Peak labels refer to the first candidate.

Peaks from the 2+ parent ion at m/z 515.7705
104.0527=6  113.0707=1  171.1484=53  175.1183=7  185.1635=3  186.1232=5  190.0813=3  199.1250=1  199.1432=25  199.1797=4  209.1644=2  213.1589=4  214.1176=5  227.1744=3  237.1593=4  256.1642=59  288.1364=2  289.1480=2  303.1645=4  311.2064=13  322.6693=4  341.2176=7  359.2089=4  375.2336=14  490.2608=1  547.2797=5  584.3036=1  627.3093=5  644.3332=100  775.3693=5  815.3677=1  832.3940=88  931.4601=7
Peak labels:
175.1183 y1+ +R
375.2336 y3+ +TV
490.2608 y4+ +D
547.2797 y5+ +G
644.3332 y6+ +P
322.6693 y6++
775.3693 y7+ +M
832.3940 y8+ +G
931.4601 y9+ +V
199.1432 b2+ +VV
256.1642 b3+ +G
627.3093 y6-NH3+
815.3677 y8-NH3+
171.1484 a2+
288.1364 int(VGM)
104.0527 imm M
Proposed peptide: VVGMPGDTVR - 0.99
Chemical formula: C43H75N13O14S | Error: -1.2 ppm | Share of listed intensity explained: 85% | Bonds covered: 8 of 9

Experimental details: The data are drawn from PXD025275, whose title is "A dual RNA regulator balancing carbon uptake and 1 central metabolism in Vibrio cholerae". The sample originates from Vibrio cholerae O1 biovar El Tor str. N16961. Sample conditions: material: cell lysate immunoprecipitate; genotype: wild type with SPA-tagged vcdP over-expression plasmid; treatment: anti-FLAG pull-down; medium: LB; time: mid-log phase. Protein digestion was performed with trypsin. Instrument and fragmentation method: Q Exactive Plus, HCD.